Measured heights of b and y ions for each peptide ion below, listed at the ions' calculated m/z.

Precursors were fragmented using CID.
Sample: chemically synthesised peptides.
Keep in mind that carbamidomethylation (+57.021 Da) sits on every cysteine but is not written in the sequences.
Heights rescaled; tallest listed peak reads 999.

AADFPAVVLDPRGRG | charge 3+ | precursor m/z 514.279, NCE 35
223.135 3 y4^2
232.140 2 y2
258.108 62 b3
271.662 199 y5^2
289.162 4 y3
329.175 23 y6^2
385.717 18 y7^2
405.177 99 b4
435.251 35 y8^2
445.263 9 y4
484.785 34 y9^2
502.230 39 b5
520.304 3 y10^2
542.316 30 y5
568.830 636 y11^2
573.267 12 b6
642.365 208 y12^2
655.349 5 b13^2
657.343 12 y6
672.335 15 b7
699.878 999 y13^2
733.399 21 b14^2
735.397 47 y14^2
770.427 13 y7
771.404 14 b8
869.495 1 y8
884.488 6 b9
999.515 29 b10
1039.601 1 y10
1096.567 1 b11

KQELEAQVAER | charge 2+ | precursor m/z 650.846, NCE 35
257.161 68 b2
304.162 52 y2
337.185 5 y6^2
350.187 7 b6^2
375.199 265 y3
386.203 73 b3
401.706 7 y7^2
414.217 2 b7^2
458.248 22 y8^2
463.751 4 b8^2
474.267 233 y4
499.269 87 b9^2
499.287 87 b4
586.799 212 y10^2
602.326 220 y5
628.330 173 b5
673.363 671 y6
699.367 61 b6
802.405 665 y7
827.426 46 b7
915.489 614 y8
926.494 101 b8
997.531 54 b9
1044.532 999 y9
1126.574 111 b10
1172.591 621 y10

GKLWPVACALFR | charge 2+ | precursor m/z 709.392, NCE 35
299.208 34 b3
322.187 8 y2
341.208 1 b6^2
369.192 1 y6^2
418.726 1 y7^2
435.271 6 y3
467.252 84 y8^2
485.287 245 b4
492.260 1 b9^2
506.309 12 y4
560.292 73 y9^2
582.340 8 b5
616.834 5 y10^2
622.336 2 b11^2
666.339 36 y5
681.408 107 b6
737.376 51 y6
752.445 14 b7
836.445 36 y7
912.476 5 b8
933.497 999 y8
983.513 5 b9
1096.597 9 b10
1119.577 160 y9
1232.661 78 y10
1243.666 9 b11
1360.756 1 y11

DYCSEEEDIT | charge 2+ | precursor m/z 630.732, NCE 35
233.150 25 y2
279.098 38 b2
348.177 59 y3
439.128 112 b3
477.219 155 y4
526.160 87 b4
606.262 366 y5
655.203 239 b5
735.304 51 y6
784.245 256 b6
822.336 84 y7
913.288 226 b7
982.367 38 y8
1028.315 598 b8
1141.399 999 b9
1145.430 3 y9